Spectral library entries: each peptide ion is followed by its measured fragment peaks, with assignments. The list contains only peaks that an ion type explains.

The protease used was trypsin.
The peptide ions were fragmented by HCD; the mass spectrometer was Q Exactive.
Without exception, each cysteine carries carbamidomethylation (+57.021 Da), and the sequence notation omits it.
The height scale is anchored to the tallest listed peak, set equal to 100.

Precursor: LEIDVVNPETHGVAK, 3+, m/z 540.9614
129.103	36	y1-H2O
130.087	7	y1-NH3
147.113	12	y1
187.109	19	DV-CO internal
199.145	8	VV internal
201.124	11	y2-NH3
212.104	7	NP internal
214.120	10	VN internal
215.104	24	DV internal
215.140	86	a2
227.104	6	PE internal
229.119	23	ID internal
243.135	84	b2
314.172	14	DVV internal
328.188	34	IDV internal
374.242	8	y4
419.727	24	y8^2
427.256	7	IDVV internal
428.217	7	DVVN internal
457.231	13	EIDV internal
468.237	9	y9-NH3^2
471.249	7	b4
476.749	18	y9^2
511.300	8	y5
526.283	17	y10^2
570.318	7	b5
575.820	9	y11^2
612.348	19	y6
633.333	18	y12^2
689.873	31	y13^2
838.446	100	y8
935.464	8	y9-NH3
952.488	49	y9
1051.556	25	y10
1265.661	6	y12
Probability: 99%

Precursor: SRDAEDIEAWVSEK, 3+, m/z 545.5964
129.103	74	y1-H2O
130.087	16	y1-NH3
147.114	28	y1
159.093	32	imm. W
258.146	14	y2-H2O
276.157	11	y2
363.189	32	y3
462.259	16	y4
559.250	9	b5
648.338	27	y5
674.276	100	b6
719.374	31	y6
787.367	32	b7
830.412	14	y7-H2O
848.419	29	y7
916.406	19	b8
Probability: 99%